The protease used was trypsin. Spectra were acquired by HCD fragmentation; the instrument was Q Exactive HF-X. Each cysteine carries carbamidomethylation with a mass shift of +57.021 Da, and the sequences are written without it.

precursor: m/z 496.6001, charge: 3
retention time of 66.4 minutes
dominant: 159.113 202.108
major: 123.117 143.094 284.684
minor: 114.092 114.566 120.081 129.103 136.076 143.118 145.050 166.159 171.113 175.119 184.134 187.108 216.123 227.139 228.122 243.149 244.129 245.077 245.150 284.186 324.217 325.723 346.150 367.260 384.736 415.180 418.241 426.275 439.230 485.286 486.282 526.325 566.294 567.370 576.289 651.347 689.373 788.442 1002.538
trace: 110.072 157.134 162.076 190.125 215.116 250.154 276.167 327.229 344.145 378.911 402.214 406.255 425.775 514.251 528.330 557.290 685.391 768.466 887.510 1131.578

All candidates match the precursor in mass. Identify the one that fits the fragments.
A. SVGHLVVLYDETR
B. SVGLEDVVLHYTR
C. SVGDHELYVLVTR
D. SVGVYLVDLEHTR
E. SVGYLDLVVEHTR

Candidate B, SVGLEDVVLHYTR. Matched b and y ions stand at 5 for A, 13 for B, 6 for C, 5 for D and 5 for E.

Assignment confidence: 99%
Fragment annotation: imm(H) at 110.072; imm(Y) at 136.076; a2 at 159.113; y1 at 175.119; b2 at 187.108; b3 at 244.129; y2 at 276.167; int. EDV at 344.145; int. GLED at 415.180; y3 at 439.230; y9-H2O++ at 557.290; y9++ at 566.294; y4 at 576.289; y11++ at 651.347; y5 at 689.373; y6 at 788.442; y7 at 887.510; y8 at 1002.538; y9 at 1131.578